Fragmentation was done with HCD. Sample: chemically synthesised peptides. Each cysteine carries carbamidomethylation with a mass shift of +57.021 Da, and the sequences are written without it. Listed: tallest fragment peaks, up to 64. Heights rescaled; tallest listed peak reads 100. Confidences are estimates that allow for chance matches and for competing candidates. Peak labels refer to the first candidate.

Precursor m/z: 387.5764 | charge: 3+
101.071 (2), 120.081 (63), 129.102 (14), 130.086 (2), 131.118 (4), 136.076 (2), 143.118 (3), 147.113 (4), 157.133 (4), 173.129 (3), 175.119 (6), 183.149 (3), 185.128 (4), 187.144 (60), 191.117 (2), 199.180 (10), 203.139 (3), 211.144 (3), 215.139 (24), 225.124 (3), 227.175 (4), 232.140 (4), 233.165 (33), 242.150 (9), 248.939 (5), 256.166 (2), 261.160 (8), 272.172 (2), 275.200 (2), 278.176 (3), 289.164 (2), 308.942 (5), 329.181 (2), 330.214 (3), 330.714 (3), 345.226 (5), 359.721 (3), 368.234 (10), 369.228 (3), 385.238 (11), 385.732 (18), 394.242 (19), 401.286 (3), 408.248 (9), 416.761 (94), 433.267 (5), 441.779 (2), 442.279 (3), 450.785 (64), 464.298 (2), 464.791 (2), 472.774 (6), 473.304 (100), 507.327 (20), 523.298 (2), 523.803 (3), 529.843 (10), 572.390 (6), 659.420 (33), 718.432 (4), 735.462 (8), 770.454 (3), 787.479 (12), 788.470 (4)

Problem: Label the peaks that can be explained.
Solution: 101.071 Q immonium, 120.081 F immonium, 175.119 y1+, 199.180 internal-LI-CO, 227.175 internal-LI, 232.140 y2+, 233.165 a2+, 242.150 internal-IQ, 261.160 b2+, 329.181 internal-IQS, 330.214 y6++, 345.226 y3+, 385.238 y7-H2O++, 385.732 y7-NH3++, 394.242 y7++, 441.779 y8-H2O++, 450.785 y8++, 507.327 y9++, 572.390 y5+, 659.420 y6+, 770.454 y7-NH3+, 787.479 y7+

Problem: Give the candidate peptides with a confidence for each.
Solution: FLIQSVKIGR (confidence 0.99)

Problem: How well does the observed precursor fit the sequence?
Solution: By calculation the m/z is 387.5765, which means an error of -0.3 ppm.

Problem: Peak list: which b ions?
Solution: b2.

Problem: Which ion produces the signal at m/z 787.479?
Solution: That's y7+ at m/z 787.479, in other words the last 7 residues (QSVKIGR), charge 1+.

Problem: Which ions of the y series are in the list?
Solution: y1, y2, y3, y5, y6, y7, y8 and y9.